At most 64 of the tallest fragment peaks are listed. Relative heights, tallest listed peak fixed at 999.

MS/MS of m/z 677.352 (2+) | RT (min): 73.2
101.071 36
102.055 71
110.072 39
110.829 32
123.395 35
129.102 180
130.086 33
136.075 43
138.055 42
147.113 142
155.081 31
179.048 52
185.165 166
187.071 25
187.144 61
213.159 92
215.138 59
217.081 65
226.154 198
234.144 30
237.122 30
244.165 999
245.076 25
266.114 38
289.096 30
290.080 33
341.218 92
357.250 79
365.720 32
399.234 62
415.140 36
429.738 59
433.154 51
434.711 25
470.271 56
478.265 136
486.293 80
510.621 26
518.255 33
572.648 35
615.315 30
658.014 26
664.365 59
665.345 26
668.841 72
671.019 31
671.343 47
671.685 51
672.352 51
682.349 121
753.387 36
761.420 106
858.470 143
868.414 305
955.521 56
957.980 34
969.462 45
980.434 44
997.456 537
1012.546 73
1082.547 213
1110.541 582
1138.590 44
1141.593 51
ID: RLEAPDADELPK (confidence 99%)
Chemical formula: C58H96N16O21; Calculated mass: 1352.6936 Da; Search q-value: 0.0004; Precursor neutral mass: 1352.689 Da
Assignments:
101.071 36 unassigned
102.055 71 immonium E
110.072 39 unassigned
110.829 32 unassigned
123.395 35 unassigned
129.102 180 y1-18
130.086 33 y1-17
136.075 43 unassigned
138.055 42 unassigned
147.113 142 y1
155.081 31 unassigned
179.048 52 unassigned
185.165 166 unassigned
187.071 25 int(DA)
187.144 61 unassigned
213.159 92 unassigned
215.138 59 unassigned
217.081 65 int(DE-28)
226.154 198 y2-18
234.144 30 unassigned
237.122 30 unassigned
244.165 999 y2
245.076 25 int(DE)
266.114 38 unassigned
289.096 30 unassigned
290.080 33 unassigned
341.218 92 unassigned
357.250 79 y3
365.720 32 unassigned
399.234 62 b3
415.140 36 unassigned
429.738 59 unassigned
433.154 51 unassigned
434.711 25 b8(2+)
470.271 56 b4
478.265 136 unassigned
486.293 80 y4
510.621 26 unassigned
518.255 33 unassigned
572.648 35 unassigned
615.315 30 unassigned
658.014 26 unassigned
664.365 59 unassigned
665.345 26 unassigned
668.841 72 prec-17(2+)
671.019 31 unassigned
671.343 47 unassigned
671.685 51 unassigned
672.352 51 y6
682.349 121 b6
753.387 36 b7
761.420 106 unassigned
858.470 143 unassigned
868.414 305 b8
955.521 56 unassigned
957.980 34 unassigned
969.462 45 a9
980.434 44 b9-17
997.456 537 b9
1012.546 73 unassigned
1082.547 213 a10
1110.541 582 b10
1138.590 44 unassigned
1141.593 51 unassigned

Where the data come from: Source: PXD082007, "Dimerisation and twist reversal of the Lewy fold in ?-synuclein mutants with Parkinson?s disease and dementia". Sample source (organism): Homo sapiens. Recorded for this sample: material: brain; extract: sarkosyl-insoluble fraction; method: label-free LC-MS/MS, Q Exactive Plus. Protein cleavage by trypsin. The spectra were recorded with HCD fragmentation.